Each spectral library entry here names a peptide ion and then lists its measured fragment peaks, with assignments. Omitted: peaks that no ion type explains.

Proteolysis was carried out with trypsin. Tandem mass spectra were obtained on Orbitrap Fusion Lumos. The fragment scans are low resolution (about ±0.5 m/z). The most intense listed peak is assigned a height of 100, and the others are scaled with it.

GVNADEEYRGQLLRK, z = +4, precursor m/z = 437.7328
157.08 4 b2
416.39 4 y3
425.41 8 y10-H2O 3+
517.58 36 y8 2+
529.40 6 y4
573.21 11 y9-H2O 2+ or y9-NH3 2+
582.18 36 y9 2+
637.63 21 y10-H2O 2+
646.60 54 y10 2+
695.16 16 y11-H2O 2+
704.09 100 y11 2+
739.62 31 y12 2+
Posterior probability: 0.99

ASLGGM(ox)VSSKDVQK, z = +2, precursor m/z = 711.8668
254.17 15 b3-H2O
258.15 18 y2-NH3
275.31 11 y2
374.25 23 y3
489.24 14 y4
515.36 20 b6-H2O
548.07 25 y10 2+
576.49 96 y11 2+
614.27 11 b7-H2O
617.42 18 y5
676.65 56 y13 2+
774.44 16 y7-NH3
791.49 100 y7
806.45 13 b9
873.51 11 y8-NH3
890.52 71 y8
1037.65 27 y9
1049.56 42 b11
1094.59 38 y10
1133.71 12 y11-H2O
1148.65 44 b12
1151.68 85 y11
1264.73 17 y12
1276.69 36 b13
Posterior probability: 0.99

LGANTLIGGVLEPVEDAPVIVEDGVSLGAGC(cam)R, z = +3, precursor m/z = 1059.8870
356.19 5 b4
392.26 10 y3
457.39 6 b5
463.27 11 y4
520.27 34 y5
542.33 6 a6
552.31 17 b6-H2O
570.42 18 b6
633.34 17 y6
665.43 8 b7-H2O
666.48 16 b7-NH3
667.43 6 b7-NH3 isotope
683.42 24 b7
720.39 63 y7
723.46 8 b8-NH3
724.49 4 b8-NH3 isotope
769.52 5 a9
819.46 14 y8
876.43 69 y9
878.54 15 b10-H2O
896.54 38 b10
973.46 5 y10-H2O
991.52 63 y10
1009.59 26 b11
1102.62 14 y11-H2O
1120.57 100 y11
1138.69 54 b12
1201.65 7 y12-H2O
1219.60 88 y12
1332.71 58 y13
1334.84 10 b14
1431.76 15 y14
1463.83 5 b15
1510.76 9 y15-H2O
1528.80 88 y15
1599.92 7 y16
1631.92 12 b17-H2O
1649.92 38 b17
1714.97 11 y17
Posterior probability: 0.99

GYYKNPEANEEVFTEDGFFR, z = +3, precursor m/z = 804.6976
469.38 5 y3
526.30 17 y4
626.23 12 b5
627.29 5 b5 isotope
639.48 14 b11-H2O 2+
641.49 10 y5
770.42 20 y6
852.55 12 b7
871.44 41 y7
872.32 7 y7 isotope
894.07 3 y15 2+
923.58 14 b8
1000.48 5 y8-H2O
1018.49 100 y8
1099.59 4 y9-H2O
1117.64 38 y9
1166.63 4 b10
1246.65 11 y10
1277.65 9 b11-H2O
1295.61 18 b11
1375.80 8 y11
1560.80 5 y13
Posterior probability: 0.99